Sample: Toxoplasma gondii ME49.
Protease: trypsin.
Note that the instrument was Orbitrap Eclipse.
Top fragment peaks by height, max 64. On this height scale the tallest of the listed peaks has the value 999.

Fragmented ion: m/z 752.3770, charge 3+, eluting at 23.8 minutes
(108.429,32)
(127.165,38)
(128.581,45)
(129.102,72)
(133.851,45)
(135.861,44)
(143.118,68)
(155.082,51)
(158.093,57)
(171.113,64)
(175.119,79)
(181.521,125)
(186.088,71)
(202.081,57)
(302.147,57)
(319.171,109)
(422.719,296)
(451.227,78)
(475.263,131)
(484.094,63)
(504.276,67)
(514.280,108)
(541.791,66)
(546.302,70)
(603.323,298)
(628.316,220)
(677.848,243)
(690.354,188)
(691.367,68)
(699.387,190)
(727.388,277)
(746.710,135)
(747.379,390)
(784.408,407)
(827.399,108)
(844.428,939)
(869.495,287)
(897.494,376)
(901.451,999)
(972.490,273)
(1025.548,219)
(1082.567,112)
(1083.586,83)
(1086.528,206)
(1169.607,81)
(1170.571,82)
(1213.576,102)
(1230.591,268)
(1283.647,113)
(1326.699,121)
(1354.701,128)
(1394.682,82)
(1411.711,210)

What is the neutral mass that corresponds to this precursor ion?
It comes to 2254.109 Da, via (m/z − 1.00728) × 3.

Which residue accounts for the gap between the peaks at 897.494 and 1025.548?
A gap of 128.054 fits glutamine (Q), residue mass 128.059.

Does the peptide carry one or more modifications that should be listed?
Negative.

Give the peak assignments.
y1 175.119 | y3 319.171 | y5 475.263 | y6 546.302 | y7 603.323 | y8 690.354 | y9 747.379 | y10 844.428 | y10^2 422.719 | y11 901.451 | y11^2 451.227 | y12 972.490 | y13 1086.528 | y15 1230.591 | b4 514.280 | b6 628.316 | b7 727.388 | b8 784.408 | b9 897.494 | b10 1025.548 | b11 1082.567 | b11^2 541.791 | b12 1169.607 | b13 1283.647 | b14 1354.701 | b14^2 677.848 | b15 1411.711 | y1-NH3 158.093 | y3-NH3 302.147 | y10-NH3 827.399 | y15-NH3 1213.576 | b10-H2O^2 504.276 | b15-NH3 1394.682 | a7 699.387 | a9 869.495 | a14 1326.699 | p-NH3^3 746.710 | GL-CO internal 143.118 | GP internal 155.082 | GL internal 171.113 | QG internal 186.088 | SN internal 202.081

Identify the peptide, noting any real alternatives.
RTQQGGVGLQGSNAGPGSGAGVGSR (prob. 0.99)

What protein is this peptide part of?
AP2 domain transcription factor AP2X-7 (AP2X7, S8GDK2), residues 1269 to 1293.

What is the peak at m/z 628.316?
m/z 628.316 is labelled b6, which refers to the first 6 residues (RTQQGG), charge 1+.

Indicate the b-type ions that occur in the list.
b4, b6, b7, b8, b9, b10, b11, b12, b13, b14 and b15.